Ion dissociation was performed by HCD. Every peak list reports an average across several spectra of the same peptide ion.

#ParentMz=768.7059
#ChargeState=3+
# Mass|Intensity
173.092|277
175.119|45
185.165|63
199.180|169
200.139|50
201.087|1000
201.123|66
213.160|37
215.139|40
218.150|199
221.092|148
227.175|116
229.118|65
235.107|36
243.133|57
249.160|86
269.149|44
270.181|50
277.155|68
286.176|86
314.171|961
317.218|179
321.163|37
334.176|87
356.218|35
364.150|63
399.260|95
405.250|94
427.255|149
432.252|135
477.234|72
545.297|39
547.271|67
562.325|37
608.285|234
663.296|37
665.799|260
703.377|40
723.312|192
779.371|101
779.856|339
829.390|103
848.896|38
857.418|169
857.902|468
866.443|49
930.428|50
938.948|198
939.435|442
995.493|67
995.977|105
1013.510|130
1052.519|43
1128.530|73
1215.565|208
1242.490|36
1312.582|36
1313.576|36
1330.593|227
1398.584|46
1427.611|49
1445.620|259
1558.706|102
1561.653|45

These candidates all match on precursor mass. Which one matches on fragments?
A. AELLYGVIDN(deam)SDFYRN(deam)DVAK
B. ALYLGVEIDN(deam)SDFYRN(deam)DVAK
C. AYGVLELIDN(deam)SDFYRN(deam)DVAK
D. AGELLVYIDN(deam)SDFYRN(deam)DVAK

A

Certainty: 99%
Interpreted peaks: 173.092 (a2+), 185.165 (internal VI-CO), 199.180 (internal LL-CO), 200.139 (y2-H2O+), 201.087 (b2+), 201.123 (y2-NH3+), 213.160 (internal VI), 215.139 (internal EL-CO), 218.150 (y2+), 221.092 (internal YG), 227.175 (internal LL), 229.118 (internal ID), 243.133 (internal EL), 249.160 (internal LY-CO), 270.181 (internal GVI), 277.155 (internal LY), 286.176 (a3+), 314.171 (b3+), 317.218 (y3+), 334.176 (internal LYG), 356.218 (internal ELL), 399.260 (a4+), 427.255 (b4+), 432.252 (y4+), 547.271 (y5+), 608.285 (y10++), 665.799 (y11++), 703.377 (y6+), 723.312 (y12++), 779.856 (y13++), 829.390 (y14++), 848.896 (y15-H2O++), 857.902 (y15++), 866.443 (y7+), 930.428 (y16-H2O++), 939.435 (y16++), 995.493 (y8-H2O+), 995.977 (y17++), 1013.510 (y8+), 1052.519 (y18++), 1128.530 (y9+), 1215.565 (y10+), 1312.582 (y11-H2O+), 1313.576 (y11-NH3+), 1330.593 (y11+), 1427.611 (y12-H2O+), 1445.620 (y12+), 1558.706 (y13+)